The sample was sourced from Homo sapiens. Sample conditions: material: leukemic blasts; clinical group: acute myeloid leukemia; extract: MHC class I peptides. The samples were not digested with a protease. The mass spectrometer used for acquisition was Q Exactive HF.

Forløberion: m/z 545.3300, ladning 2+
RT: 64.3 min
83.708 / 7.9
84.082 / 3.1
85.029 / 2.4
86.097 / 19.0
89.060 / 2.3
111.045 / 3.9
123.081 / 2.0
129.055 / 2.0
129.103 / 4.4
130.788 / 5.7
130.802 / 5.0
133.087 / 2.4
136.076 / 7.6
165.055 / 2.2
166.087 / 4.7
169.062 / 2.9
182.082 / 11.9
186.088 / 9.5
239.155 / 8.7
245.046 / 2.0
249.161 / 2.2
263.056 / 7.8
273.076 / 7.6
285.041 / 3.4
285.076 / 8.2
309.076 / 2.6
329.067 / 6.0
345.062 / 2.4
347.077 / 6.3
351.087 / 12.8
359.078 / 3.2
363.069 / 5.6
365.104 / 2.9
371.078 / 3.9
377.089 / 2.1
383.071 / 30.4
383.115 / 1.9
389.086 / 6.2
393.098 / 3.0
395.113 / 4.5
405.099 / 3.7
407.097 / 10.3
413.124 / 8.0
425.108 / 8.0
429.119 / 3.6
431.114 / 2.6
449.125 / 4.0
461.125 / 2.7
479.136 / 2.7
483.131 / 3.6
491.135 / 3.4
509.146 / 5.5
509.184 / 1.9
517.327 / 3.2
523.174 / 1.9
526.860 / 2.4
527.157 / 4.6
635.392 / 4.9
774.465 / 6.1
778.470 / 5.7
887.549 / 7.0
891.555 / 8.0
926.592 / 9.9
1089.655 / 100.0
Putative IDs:
1) GQIRLRALY: 90%
Modified residues: none
Theoretical neutral mass: 1088.6455 Da
Intensity explained: 41%
Cleavages seen: 3 of 8
Species: Homo sapiens
Measured neutral mass: 1088.645 Da
Fragment annotation: imm L/I = 86.097, imm Y = 136.076, b2-17 = 169.062, y1 = 182.082, b2 = 186.088, y5 = 635.392, y6-17 = 774.465, b7-17 = 778.470, y7-17 = 887.549, b8-17 = 891.555, p = 1089.655